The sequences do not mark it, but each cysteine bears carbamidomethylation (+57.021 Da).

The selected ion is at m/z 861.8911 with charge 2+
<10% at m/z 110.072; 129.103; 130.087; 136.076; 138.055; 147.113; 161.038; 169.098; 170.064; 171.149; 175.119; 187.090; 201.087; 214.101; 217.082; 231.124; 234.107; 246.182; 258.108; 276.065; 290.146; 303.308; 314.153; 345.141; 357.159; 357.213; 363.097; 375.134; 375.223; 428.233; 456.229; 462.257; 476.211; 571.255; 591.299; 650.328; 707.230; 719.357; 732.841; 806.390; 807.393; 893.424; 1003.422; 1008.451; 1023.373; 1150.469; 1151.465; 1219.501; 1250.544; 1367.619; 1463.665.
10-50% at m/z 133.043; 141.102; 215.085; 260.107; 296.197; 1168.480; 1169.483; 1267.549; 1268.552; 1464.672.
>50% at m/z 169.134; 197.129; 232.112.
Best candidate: CVPVVCDSSQESEVK (almost certain)
Modifications: only the fixed ones; Formula: C69H115N19O28S2; Precursor error: +4.4 ppm; Bonds covered: 13 of 14; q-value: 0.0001; Protein: Dehydrogenase/reductase SDR family member 1 (Dhrs1, Q99L04)
Annotation: 147.11: y1, 246.18: y2, 375.22: y3, 462.26: y4, 591.30: y5, 719.36: y6, 806.39: y7, 893.42: y8, 1008.45: y9, 1168.48: y10, 1267.55: y11, 1463.67: y13, 260.11: b2, 357.16: b3, 456.23: b4, 129.10: y1-H2O, 130.09: y1-NH3, 357.21: y3-H2O, 1150.47: y10-H2O, 133.04: a1, 232.11: a2, 428.23: a4, 169.13: internal VP-CO, 197.13: internal VP, 217.08: internal ES, 258.11: internal QE, 276.07: internal CD, 296.20: internal VPV, 345.14: internal SQE, 363.10: internal CDS, 375.13: internal VCD, 571.26: internal PVVCD, 807.39: y7 iso1, 1151.47: y10-H2O iso1

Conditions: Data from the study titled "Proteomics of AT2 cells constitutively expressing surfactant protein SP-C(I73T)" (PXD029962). Derived from Mus musculus. Conditions of this sample: strain: C57BL/6J; material: isolated lung alveolar type 2 cells; genotype: Sftpc I73T knock-in with Emc3 deletion in AT2 cells (I73T/CreERT;Emc3 flox/flox). Digestion enzyme: trypsin. The spectra come from Q Exactive HF, and fragmentation was by HCD.